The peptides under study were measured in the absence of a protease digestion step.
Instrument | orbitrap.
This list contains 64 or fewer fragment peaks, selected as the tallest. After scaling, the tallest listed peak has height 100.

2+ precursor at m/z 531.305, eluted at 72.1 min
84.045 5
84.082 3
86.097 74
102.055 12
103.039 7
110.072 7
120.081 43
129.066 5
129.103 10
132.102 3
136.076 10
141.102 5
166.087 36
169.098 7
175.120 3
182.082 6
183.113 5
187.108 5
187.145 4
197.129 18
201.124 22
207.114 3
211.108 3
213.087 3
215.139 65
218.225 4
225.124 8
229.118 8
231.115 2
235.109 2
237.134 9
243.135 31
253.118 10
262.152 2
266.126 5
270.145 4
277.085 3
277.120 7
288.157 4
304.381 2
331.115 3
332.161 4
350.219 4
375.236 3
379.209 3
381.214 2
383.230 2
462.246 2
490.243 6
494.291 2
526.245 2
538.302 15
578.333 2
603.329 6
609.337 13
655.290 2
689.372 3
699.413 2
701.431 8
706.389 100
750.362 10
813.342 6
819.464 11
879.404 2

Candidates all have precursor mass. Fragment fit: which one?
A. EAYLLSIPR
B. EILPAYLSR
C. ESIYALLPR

EILPAYLSR, choice B. b and y ion matches: 1 for A, 7 for B and 1 for C.

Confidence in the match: 0.99
Fragment assignments: 175.120: y(1), 262.152: y(2), 375.236: y(3), 538.302: y(4), 609.337: y(5), 706.389: y(6), 243.135: b(2), 225.124: b(2)-H2O, 102.055: a(1), 215.139: a(2), 141.102: PA-CO internal, 169.098: PA internal, 183.113: LS-H2O internal, 201.124: LS internal, 207.114: AY-CO internal, 235.109: AY internal, 332.161: PAY internal, 84.045: E-H2O immonium, 86.097: L/I immonium, 136.076: Y immonium